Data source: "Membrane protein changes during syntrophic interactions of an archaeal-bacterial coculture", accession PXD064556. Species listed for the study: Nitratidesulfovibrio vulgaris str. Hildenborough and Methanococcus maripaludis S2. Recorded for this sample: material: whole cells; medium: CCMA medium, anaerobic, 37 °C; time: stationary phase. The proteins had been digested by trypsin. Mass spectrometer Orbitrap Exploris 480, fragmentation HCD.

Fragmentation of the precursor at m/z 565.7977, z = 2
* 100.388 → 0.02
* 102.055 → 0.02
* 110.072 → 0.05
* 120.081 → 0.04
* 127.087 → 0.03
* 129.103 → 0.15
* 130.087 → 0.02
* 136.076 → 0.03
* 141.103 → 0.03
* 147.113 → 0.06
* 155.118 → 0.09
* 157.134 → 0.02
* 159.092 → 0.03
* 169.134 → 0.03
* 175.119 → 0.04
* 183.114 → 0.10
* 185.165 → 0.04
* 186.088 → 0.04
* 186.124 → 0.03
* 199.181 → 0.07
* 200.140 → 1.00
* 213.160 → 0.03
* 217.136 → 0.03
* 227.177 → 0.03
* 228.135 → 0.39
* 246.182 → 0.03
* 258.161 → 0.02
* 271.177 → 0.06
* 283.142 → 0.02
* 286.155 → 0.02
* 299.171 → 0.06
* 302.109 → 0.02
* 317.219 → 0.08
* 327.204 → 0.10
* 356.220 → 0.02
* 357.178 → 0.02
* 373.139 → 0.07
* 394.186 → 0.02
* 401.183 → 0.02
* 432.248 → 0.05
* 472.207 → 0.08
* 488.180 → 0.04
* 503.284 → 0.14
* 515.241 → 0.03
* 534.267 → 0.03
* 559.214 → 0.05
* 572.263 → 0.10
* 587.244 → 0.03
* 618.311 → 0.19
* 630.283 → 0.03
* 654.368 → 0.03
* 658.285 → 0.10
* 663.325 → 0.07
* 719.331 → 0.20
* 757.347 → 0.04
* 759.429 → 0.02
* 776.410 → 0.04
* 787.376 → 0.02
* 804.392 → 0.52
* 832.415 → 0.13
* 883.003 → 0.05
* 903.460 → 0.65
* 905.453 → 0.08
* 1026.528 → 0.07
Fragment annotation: 147.113 is y1 +K, 246.182 is y2 +V, 317.219 is y3 +A, 432.248 is y4 +D, 503.284 is y5 +A, 618.311 is y6 +D, 804.392 is y7 +W, 903.460 is y8 +V, 228.135 is b2 +NI, 327.204 is b3 +V, 129.103 is y1-18, 130.087 is y1-17, 394.186 is y7-17^2+, 200.140 is a2, 185.165 is IV-28 internal, 213.160 is IV internal, 258.161 is VW-28 internal, 286.155 is VW internal, 357.178 is ADAV internal, 373.139 is DADA internal, 401.183 is VWD internal, 488.180 is WDAD internal, 159.092 is imm(W)
What it could be:
1. NIVWDADAVK, 0.99
PTMs: none
Formula: C51H79N13O16
Calculated monoisotopic mass: 1129.5768 Da
Intensity explained: 64%
Bond coverage: 8 of 9
Source protein: AMP-binding enzyme family protein (DVU_3119, Q726I8)
Location: 205-214
Organism: Nitratidesulfovibrio vulgaris
Measured neutral mass: 1129.581 Da
Probably co-isolated: LIELGMTAAGR, charge 2, m/z 566.32; its peaks: 175.119 is y1, 227.177 is b2, 356.220 is b3, 663.325 is y7, 776.410 is y8, 905.453 is y9